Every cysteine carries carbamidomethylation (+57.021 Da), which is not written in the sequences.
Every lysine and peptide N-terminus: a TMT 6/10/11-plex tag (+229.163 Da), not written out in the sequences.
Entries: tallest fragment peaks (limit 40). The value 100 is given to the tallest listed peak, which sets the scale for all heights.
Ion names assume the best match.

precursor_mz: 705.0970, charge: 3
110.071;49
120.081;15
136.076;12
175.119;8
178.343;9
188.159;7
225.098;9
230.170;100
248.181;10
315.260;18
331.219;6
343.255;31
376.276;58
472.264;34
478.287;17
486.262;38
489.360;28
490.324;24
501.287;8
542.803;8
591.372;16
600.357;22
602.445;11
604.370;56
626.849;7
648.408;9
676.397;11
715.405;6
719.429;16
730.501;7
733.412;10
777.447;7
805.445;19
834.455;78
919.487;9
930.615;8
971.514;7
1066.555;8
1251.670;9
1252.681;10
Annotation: 376.276 (y1), 489.360 (y2), 602.445 (y3), 730.501 (y4), 930.615 (y6), 331.219 (b1), 478.287 (b2), 591.372 (b3), 719.429 (b4), 834.455 (b5), 971.514 (b6), 486.262 (b6^2), 542.803 (b7^2), 1252.681 (b9-H2O), 626.849 (b9-H2O^2), 110.071 (imm. H), 120.081 (imm. F), 230.170 (intact tag)
Putative IDs:
1. TFIQDHLVSLQILK	confident
Molecular formula: C93[13C]8H167N21[15N]2O25
Error: -1.0 ppm
Cleavages seen: 12 of 13
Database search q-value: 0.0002
From protein: Titin (TTN, Q8WZ42)
Protein's organism: Homo sapiens

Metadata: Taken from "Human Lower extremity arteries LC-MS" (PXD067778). The sample was prepared from Homo sapiens. Recorded for this sample: material: lower extremity artery. Digestion: trypsin. Fragment spectra were generated by HCD and measured on TripleTOF 5600.